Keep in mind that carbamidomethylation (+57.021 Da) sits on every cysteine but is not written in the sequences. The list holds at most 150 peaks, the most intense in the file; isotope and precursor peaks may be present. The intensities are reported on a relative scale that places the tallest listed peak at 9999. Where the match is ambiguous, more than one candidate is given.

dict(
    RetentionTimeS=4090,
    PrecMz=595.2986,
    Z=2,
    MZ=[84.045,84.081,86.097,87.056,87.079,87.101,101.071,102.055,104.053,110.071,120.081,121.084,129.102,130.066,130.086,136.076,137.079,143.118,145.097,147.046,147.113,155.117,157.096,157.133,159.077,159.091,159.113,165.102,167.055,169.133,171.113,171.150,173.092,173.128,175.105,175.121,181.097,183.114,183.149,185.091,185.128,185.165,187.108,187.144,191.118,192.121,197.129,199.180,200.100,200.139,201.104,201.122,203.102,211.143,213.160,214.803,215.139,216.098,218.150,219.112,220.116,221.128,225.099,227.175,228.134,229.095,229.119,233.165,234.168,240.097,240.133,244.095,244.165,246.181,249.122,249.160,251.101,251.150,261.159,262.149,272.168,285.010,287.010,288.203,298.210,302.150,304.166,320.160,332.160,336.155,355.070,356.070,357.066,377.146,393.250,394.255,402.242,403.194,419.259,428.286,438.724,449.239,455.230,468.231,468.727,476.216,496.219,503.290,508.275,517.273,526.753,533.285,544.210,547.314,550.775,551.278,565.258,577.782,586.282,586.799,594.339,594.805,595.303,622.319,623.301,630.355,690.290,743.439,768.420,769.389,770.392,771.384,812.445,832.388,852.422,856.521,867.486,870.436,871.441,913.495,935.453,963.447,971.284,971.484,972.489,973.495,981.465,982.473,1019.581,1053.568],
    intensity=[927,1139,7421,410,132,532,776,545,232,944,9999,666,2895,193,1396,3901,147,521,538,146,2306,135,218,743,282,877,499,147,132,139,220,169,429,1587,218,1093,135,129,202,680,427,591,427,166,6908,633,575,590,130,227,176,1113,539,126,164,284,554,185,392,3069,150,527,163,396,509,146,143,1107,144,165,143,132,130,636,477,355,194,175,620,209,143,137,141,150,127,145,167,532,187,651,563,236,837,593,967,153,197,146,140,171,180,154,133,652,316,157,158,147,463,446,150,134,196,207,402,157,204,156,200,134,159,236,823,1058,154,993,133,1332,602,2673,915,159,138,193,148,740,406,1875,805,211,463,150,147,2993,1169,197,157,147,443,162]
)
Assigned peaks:
| m/z | ion |
|---|---|
| 147.113 | y1 |
| 246.181 | y2 |
| 393.250 | y3 |
| 508.275 | y4 |
| 622.319 | y5 |
| 769.389 | y6 |
| 870.436 | y7 |
| 971.484 | y8 |
| 219.112 | b2 |
| 320.160 | b3 |
| 129.102 | y1-H2O |
| 130.086 | y1-NH3 |
| 852.422 | y7-H2O |
| 550.775 | y9-H2O++ |
| 201.104 | b2-H2O |
| 302.150 | b3-H2O |
| 403.194 | b4-H2O |
| 191.118 | a2 |
| 185.091 | internal TT-H2O |
| 203.102 | internal TT |
| 221.128 | internal FT-CO |
| 249.122 | internal FT |
| 377.146 | internal FND |
| 476.216 | internal NDFV |
| 84.081 | K-NH3 immonium |
| 87.056 | N immonium |
| 120.081 | F immonium |
| 121.084 | F immonium M+1 |
| 192.121 | a2 M+1 |
| 220.116 | b2 M+1 |
| 394.255 | y3 M+1 |
| 551.278 | y9-H2O++ M+1 |
| 770.392 | y6 M+1 |
| 871.441 | y7 M+1 |
| 972.489 | y8 M+1 |
| 973.495 | y8 M+2 |
Proposed sequence: AFTTFNDFVK, probability 0.99
Error: +0.9 ppm
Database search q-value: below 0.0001
Species: Nasonia vitripennis
Precursor neutral mass: 1188.583 Da

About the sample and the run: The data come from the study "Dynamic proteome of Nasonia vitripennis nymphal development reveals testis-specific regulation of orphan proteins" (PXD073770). The origin of the sample is Nasonia vitripennis. Protease: trypsin. Instrument: Q Exactive HF.